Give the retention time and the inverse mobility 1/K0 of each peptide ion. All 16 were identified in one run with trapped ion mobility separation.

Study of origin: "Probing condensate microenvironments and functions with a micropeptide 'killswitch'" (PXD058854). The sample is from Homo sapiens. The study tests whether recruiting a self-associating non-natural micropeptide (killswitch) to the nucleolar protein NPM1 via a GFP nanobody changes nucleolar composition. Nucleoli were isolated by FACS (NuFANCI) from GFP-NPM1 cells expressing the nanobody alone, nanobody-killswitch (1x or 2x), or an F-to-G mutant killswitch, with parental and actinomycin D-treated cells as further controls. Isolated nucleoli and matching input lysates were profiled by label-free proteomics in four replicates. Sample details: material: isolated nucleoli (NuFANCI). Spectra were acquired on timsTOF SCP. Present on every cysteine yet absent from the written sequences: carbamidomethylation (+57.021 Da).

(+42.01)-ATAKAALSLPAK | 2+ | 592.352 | 30.4 min | 0.953
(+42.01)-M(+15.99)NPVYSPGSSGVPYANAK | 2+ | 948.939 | 32.9 min | 1.131
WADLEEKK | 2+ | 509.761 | 17.0 min | 0.837
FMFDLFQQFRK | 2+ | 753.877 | 54.0 min | 1.001
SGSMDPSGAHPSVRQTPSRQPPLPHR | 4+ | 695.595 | 18.2 min | 0.920
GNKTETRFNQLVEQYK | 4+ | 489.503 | 28.6 min | 0.794
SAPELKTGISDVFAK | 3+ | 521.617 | 36.1 min | 0.824
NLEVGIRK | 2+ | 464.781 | 18.1 min | 0.810
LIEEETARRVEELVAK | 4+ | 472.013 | 37.9 min | 0.796
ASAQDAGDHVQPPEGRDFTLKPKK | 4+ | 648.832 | 21.0 min | 0.900
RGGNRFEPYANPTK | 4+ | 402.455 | 16.1 min | 0.746
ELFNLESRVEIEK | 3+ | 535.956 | 38.8 min | 0.823
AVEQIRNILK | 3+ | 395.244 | 28.9 min | 0.687
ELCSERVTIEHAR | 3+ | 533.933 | 17.4 min | 0.804
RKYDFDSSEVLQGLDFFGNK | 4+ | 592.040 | 50.7 min | 0.869
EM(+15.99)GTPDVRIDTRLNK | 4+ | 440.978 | 23.8 min | 0.773